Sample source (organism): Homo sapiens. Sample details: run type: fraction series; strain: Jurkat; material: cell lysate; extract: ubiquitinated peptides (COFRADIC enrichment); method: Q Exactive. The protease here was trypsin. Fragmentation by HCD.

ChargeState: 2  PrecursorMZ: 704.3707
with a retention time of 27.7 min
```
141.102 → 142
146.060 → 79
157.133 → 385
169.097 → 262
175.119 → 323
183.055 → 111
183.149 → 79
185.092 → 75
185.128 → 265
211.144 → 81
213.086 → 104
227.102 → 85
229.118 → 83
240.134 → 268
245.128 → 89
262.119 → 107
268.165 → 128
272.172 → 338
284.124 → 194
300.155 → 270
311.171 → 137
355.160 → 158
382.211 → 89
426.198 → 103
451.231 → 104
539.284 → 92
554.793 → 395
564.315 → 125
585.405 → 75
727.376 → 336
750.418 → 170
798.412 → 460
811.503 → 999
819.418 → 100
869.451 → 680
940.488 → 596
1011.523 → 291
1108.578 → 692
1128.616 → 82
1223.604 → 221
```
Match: ALDPAAAAYLFQ(+0.98)R [0.90]
PTMs: deamidation on Q12
Elemental formula: C65H98N16O19
Mass error: +5.3 ppm
Intensity explained: 72%
Bonds covered: 10 of 12
From protein: Nuclear receptor corepressor 1 (NCOR1, O75376)
Position in protein: 1577-1589
Organism: Homo sapiens
Precursor neutral mass: 1406.727 Da
Stretches of unproven order: A1-L2, F11-Q12
Fragment annotation:
y1 175.119
y3 451.231
y4 564.315
y5 727.376
y6 798.412
y7 869.451
y8 940.488
y9 1011.523
y10 1108.578
y10²⁺ 554.793
y11 1223.604
b2 185.128
b3 300.155
b6 539.284
a2 157.133
int(PA-CO) 141.102
int(PA) 169.097
int(DP-CO) 185.092
int(DP) 213.086
int(LD) 229.118
int(PAA) 240.134
int(DPA) 284.124
int(PAAA) 311.171
int(DPAA) 355.160
int(PAAAA) 382.211